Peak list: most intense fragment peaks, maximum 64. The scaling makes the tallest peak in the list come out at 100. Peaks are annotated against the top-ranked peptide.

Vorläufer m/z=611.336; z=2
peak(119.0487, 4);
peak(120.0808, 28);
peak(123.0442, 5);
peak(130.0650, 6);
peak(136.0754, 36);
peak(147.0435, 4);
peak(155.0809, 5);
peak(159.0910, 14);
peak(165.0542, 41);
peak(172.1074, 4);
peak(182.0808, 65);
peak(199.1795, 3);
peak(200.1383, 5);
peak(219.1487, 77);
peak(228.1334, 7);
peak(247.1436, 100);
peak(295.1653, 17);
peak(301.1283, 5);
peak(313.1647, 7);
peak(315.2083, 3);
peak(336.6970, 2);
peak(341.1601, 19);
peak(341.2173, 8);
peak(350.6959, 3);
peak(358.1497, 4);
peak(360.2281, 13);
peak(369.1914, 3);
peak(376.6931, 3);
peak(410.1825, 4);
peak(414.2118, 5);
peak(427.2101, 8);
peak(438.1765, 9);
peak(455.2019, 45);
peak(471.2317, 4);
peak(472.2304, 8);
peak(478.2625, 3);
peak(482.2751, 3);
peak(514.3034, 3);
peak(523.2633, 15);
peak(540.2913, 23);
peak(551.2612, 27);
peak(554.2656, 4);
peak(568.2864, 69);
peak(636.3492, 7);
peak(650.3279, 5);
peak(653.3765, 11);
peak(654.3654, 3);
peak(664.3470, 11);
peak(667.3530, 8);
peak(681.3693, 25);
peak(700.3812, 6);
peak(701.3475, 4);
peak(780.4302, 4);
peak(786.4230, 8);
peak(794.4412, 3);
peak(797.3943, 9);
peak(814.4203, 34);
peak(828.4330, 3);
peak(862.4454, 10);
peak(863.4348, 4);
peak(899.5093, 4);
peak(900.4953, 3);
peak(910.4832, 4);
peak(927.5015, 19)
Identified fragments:
* 182.0808 = y1 +Y
* 295.1653 = y2 +I
* 862.4454 = y7
* 247.1436 = b2 +VF
* 360.2281 = b3 +L
* 514.3034 = b5 +PG
* 700.3812 = b6 +W
* 814.4203 = b7 +N
* 927.5015 = b8 +L
* 797.3943 = b7-NH3
* 910.4832 = b8-NH3
* 219.1487 = a2
* 899.5093 = a8
* 155.0809 = int PG
* 200.1383 = int NL-CO
* 228.1334 = int NL
* 301.1283 = int WN
* 341.1601 = int PGW
* 341.2173 = int NLI
* 358.1497 = int GWN
* 414.2118 = int WNL
* 455.2019 = int PGWN
* 471.2317 = int GWNL
* 568.2864 = int PGWNL
* 681.3693 = int PGWNLI
* 120.0808 = imm(F)
* 136.0754 = imm(Y)
* 159.0910 = imm(W)
Leading candidate: VFLPGWNLIY
Match probability: 0.99
Formula: C63H88N12O13
Share of listed intensity explained: 71%
Bonds covered: 7 of 9
From protein: ATP-dependent RNA helicase A (DHX9, Q08211)
Residues: 655-664
Observed mass: 1220.657 Da

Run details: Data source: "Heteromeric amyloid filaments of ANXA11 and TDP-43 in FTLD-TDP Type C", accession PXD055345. Derived from Homo sapiens. Sarkosyl-insoluble filaments, HFIP disassembly, urea, reduction/alkylation, chymotrypsin digestion, STAGE-tip fractionation (5-60% MeCN), nanoLC C18, Q Exactive Plus, DDA top15. Sample conditions: material: prefrontal cortex, sarkosyl-insoluble filament extract; clinical group: FTLD-TDP type C; extract: sarkosyl-insoluble, chymotrypsin digest; fraction: 4. Cleaved with chymotrypsin. The mass spectrometer used was Q Exactive Plus, with HCD as the fragmentation method.